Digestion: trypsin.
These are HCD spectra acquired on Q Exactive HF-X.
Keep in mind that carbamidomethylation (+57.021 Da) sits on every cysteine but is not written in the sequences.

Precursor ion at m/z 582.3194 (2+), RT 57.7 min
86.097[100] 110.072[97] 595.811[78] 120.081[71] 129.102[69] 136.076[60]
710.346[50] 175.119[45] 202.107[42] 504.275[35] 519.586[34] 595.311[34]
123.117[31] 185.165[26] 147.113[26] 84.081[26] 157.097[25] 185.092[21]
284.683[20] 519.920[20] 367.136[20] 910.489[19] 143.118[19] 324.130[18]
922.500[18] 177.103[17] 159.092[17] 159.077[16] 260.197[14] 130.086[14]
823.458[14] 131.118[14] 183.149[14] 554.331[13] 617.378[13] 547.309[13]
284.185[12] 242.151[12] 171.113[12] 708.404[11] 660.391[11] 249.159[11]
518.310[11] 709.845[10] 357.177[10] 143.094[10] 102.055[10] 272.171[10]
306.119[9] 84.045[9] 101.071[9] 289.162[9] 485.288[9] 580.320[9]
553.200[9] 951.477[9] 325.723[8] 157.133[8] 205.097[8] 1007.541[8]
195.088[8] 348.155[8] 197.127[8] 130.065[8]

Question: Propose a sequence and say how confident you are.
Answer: GVPSYLASELK
P(correct): 99%

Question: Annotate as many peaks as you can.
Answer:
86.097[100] [imm. L/I] 110.072[97] [?] 595.811[78] [?] 120.081[71] [?] 129.102[69] [a2] 136.076[60] [imm. Y]
710.346[50] [?] 175.119[45] [?] 202.107[42] [?] 504.275[35] [y9²⁺] 519.586[34] [?] 595.311[34] [?]
123.117[31] [?] 185.165[26] [?] 147.113[26] [y1] 84.081[26] [imm. K-NH3] 157.097[25] [b2] 185.092[21] [?]
284.683[20] [?] 519.920[20] [?] 367.136[20] [?] 910.489[19] [y8] 143.118[19] [?] 324.130[18] [?]
922.500[18] [?] 177.103[17] [?] 159.092[17] [?] 159.077[16] [?] 260.197[14] [y2] 130.086[14] [y1-NH3]
823.458[14] [y7] 131.118[14] [?] 183.149[14] [?] 554.331[13] [?] 617.378[13] [?] 547.309[13] [y5]
284.185[12] [?] 242.151[12] [?] 171.113[12] [?] 708.404[11] [?] 660.391[11] [y6] 249.159[11] [?]
518.310[11] [?] 709.845[10] [?] 357.177[10] [?] 143.094[10] [?] 102.055[10] [imm. E] 272.171[10] [?]
306.119[9] [?] 84.045[9] [imm. E-H2O] 101.071[9] [?] 289.162[9] [?] 485.288[9] [?] 580.320[9] [?]
553.200[9] [?] 951.477[9] [?] 325.723[8] [?] 157.133[8] [?] 205.097[8] [?] 1007.541[8] [y9]
195.088[8] [?] 348.155[8] [int PSY] 197.127[8] [?] 130.065[8] [?]